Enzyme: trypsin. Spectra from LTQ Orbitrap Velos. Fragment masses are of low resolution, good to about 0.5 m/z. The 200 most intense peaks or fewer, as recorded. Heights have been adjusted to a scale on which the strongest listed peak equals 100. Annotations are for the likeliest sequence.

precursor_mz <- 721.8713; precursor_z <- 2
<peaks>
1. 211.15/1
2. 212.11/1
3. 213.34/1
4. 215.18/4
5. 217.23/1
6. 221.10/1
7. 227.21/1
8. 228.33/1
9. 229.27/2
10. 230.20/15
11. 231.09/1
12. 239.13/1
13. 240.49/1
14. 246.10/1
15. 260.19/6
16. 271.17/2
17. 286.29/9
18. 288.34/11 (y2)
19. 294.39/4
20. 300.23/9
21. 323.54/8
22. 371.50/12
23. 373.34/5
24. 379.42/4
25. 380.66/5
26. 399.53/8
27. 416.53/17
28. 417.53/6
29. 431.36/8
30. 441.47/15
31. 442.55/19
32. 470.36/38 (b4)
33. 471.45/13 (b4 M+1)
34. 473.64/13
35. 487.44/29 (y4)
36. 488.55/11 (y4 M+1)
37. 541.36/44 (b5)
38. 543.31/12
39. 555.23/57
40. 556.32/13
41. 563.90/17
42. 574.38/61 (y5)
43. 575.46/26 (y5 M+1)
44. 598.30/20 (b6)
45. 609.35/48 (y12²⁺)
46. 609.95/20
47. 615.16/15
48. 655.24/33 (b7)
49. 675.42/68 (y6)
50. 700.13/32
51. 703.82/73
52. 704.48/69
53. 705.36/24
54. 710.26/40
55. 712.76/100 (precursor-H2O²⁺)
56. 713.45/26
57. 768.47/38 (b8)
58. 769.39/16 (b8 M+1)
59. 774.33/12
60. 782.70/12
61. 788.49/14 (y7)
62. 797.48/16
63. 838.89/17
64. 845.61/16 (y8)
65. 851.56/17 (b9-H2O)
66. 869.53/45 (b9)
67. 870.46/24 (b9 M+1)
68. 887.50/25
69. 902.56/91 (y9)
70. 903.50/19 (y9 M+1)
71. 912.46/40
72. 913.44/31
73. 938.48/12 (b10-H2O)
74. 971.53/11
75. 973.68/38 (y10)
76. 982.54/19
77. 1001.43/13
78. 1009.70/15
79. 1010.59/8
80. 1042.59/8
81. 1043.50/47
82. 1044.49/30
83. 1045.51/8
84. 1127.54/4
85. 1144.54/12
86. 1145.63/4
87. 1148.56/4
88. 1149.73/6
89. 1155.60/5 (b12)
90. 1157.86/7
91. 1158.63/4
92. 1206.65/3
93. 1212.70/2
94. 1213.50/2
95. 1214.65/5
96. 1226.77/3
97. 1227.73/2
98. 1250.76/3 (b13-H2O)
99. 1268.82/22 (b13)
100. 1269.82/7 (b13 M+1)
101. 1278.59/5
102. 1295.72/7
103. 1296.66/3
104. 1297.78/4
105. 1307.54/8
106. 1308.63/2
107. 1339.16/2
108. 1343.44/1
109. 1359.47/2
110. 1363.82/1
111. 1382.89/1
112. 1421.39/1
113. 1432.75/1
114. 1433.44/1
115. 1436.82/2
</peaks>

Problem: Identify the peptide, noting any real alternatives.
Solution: (pyro)-QNPFAGGLTSAQLR
Confidence: confident

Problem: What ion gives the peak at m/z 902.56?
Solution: m/z 902.56 = y9; the last 9 residues (GGLTSAQLR), charge 1+.

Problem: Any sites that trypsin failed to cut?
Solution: None present.